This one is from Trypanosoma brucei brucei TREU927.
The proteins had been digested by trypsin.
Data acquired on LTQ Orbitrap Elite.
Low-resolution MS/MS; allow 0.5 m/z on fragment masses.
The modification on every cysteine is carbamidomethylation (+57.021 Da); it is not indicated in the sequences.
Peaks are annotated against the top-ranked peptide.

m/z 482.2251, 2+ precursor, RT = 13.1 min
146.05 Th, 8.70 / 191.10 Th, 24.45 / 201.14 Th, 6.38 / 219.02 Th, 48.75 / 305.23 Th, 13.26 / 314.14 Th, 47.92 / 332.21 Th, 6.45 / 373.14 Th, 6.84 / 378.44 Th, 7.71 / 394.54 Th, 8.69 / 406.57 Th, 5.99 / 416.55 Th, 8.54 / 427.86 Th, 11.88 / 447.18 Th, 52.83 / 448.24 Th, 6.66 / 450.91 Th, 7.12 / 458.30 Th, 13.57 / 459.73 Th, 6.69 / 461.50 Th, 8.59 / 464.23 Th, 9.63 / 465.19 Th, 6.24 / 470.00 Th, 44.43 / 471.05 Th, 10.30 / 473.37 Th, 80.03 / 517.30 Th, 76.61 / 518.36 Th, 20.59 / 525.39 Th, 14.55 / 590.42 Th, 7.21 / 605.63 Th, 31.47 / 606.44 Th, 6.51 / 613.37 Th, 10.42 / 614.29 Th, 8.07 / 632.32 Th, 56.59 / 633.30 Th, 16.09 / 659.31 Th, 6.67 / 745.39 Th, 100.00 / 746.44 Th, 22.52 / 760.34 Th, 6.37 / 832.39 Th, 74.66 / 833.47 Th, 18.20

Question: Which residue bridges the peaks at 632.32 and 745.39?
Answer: Between the peaks lies a gap of 113.07, matching leucine or isoleucine (L/I), for which the residue mass is 113.08.

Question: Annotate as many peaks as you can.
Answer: 745.39: y7, 473.37: precursor-H2O++, 517.30: y5, 832.39: y8, 632.32: y6, 447.18: b4, 219.02: b2, 314.14: b3-H2O, 191.10: a2, 746.44: y7 iso1, 518.36: y5 iso1, 833.47: y8 iso1, 633.30: y6 iso1, 305.23: y3, 373.14: y7++, 659.31: b6, 448.24: b4 iso1, 332.21: b3, 201.14: b2-H2O, 760.34: b7

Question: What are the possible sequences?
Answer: MSLDPDTGK [0.99]

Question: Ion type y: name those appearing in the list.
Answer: y3, y5, y6, y7 and y8.

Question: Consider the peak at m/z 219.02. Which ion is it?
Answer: m/z: 219.02 | Ion: b2 | Description: the first 2 residues (MS), charge 1+